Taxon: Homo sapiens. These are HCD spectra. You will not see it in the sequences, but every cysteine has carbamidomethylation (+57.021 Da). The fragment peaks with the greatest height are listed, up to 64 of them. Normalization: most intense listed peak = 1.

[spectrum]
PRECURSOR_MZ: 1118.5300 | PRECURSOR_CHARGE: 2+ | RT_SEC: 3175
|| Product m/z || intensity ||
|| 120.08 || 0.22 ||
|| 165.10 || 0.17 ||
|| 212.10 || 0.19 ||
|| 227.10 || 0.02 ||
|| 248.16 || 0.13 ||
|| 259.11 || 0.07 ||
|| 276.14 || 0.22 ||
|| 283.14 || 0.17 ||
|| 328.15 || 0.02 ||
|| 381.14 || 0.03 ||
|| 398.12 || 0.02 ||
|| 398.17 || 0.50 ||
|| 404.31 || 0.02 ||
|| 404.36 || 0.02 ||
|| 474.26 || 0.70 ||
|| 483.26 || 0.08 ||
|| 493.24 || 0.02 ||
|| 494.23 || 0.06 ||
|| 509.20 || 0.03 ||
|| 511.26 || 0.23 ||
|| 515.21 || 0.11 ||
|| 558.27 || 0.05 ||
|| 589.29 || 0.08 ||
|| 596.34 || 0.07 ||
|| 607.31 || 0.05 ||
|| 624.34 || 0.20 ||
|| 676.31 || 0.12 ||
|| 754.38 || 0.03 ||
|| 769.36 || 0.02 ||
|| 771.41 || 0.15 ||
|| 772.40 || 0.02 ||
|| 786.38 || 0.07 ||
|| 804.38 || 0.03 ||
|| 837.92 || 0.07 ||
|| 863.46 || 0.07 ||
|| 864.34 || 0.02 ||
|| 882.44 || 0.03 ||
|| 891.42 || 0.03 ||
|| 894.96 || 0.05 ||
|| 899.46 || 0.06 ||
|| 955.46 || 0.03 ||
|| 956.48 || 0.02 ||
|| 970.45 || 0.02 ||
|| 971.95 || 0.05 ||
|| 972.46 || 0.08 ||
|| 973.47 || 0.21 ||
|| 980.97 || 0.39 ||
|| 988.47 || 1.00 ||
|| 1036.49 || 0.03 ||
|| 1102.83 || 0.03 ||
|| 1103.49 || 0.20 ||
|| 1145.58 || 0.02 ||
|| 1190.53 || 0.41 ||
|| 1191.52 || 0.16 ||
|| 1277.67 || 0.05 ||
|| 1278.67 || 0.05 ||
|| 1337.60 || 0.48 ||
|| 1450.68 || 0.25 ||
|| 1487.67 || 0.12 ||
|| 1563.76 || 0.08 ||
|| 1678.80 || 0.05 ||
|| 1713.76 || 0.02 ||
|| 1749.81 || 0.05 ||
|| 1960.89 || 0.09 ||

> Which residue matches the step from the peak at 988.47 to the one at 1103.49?
The interval measures 115.02 and matches aspartate (D), residue mass 115.03.

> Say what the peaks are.
248.16: y2 | 474.26: y4 | 589.29: y5 | 676.31: y6 | 804.38: y7 | 891.42: y8 | 988.47: y9 | 1103.49: y10 | 1190.53: y11 | 1337.60: y12 | 1450.68: y13 | 1563.76: y14 | 1678.80: y15 | 1749.81: y16 | 980.97: y18++ | 276.14: b2 | 558.27: b5 | 786.38: b7 | 899.46: b8 | 970.45: y9-H2O | 972.46: y18-NH3++ | 1036.49: y19-NH3++ | 259.11: b2-NH3 | 769.36: b7-NH3 | 882.44: b8-NH3 | 212.10: int. PN | 227.10: int. PE | 283.14: int. PNA | 328.15: int. PET | 398.17: int. PNAD | 511.26: int. PNADL | 515.21: int. PSQSD | 624.34: int. PNADLL | 120.08: imm(F)

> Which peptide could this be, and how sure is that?
FQPNADLLFSDPSQSDPETK (confidence 99%)